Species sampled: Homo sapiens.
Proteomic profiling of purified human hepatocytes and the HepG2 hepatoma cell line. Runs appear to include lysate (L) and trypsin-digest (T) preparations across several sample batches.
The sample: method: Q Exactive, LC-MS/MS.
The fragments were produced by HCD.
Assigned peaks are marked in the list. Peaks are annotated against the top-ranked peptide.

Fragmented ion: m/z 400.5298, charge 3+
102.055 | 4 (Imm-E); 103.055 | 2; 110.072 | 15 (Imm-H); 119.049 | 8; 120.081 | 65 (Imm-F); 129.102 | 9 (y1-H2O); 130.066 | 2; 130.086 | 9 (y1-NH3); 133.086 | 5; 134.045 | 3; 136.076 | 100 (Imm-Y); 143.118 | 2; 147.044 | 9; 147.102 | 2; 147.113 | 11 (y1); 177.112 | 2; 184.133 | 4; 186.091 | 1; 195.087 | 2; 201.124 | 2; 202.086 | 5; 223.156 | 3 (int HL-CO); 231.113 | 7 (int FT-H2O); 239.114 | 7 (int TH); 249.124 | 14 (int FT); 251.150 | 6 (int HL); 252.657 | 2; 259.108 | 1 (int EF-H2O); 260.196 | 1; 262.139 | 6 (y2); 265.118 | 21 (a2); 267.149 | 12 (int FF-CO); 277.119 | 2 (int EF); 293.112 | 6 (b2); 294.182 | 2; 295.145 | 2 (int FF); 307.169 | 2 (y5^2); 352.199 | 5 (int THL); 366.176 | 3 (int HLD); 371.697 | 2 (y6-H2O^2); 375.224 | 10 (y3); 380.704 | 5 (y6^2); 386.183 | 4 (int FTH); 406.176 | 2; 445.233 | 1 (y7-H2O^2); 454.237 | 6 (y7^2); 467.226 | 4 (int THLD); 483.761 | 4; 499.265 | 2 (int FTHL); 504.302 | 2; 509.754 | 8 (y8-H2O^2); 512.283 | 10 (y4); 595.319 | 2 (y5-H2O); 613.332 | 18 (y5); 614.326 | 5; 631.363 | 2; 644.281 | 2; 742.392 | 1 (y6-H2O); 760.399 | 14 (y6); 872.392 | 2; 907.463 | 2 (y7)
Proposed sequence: YEFFTHLDK
Posterior probability: 99%
Mods: none
Elemental formula: C58H78N12O16
Mass error: +1.4 ppm
Protein match: Phenylalanine-4-hydroxylase (PAH, P00439)
Protein's organism: Homo sapiens
Precursor neutral mass: 1198.568 Da